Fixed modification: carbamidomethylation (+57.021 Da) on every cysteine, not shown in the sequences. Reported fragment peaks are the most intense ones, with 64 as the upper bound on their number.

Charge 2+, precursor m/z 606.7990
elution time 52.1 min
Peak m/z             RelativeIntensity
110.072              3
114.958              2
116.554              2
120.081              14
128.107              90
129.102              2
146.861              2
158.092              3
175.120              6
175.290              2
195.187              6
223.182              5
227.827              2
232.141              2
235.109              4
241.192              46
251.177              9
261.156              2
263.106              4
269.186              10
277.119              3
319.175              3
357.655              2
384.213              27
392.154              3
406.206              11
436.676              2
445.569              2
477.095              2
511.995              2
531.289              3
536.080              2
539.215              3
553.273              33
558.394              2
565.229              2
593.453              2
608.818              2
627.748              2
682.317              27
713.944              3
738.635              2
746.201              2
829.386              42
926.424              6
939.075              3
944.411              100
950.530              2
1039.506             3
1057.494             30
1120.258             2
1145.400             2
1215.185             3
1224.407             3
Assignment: (ac)-LLDFEFSSGR
ID confidence: 99%
Competing matches: none found
Calculated monoisotopic mass: 1211.5823 Da
Precursor mass error: +1.0 ppm
Matched intensity: 84%
Backbone bonds with an ion: 9 of 9
Organism: Homo sapiens
Residues the ladder does not order: none
What each peak is: 120.08 [F immonium]; 128.11 [a1]; 158.09 [y1-NH3]; 175.12 [y1]; 232.14 [y2]; 235.11 [FS internal]; 241.19 [a2]; 251.18 [b2-H2O]; 269.19 [b2]; 277.12 [FE internal]; 319.18 [y3]; 384.21 [b3]; 406.21 [y4]; 539.22 [DFEF internal]; 553.27 [y5]; 682.32 [y6]; 829.39 [y7]; 944.41 [y8]; 1057.49 [y9]

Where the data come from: The biological source of the sample is Homo sapiens. The peptides come from proteins digested with trypsin. Fragmentation used: HCD.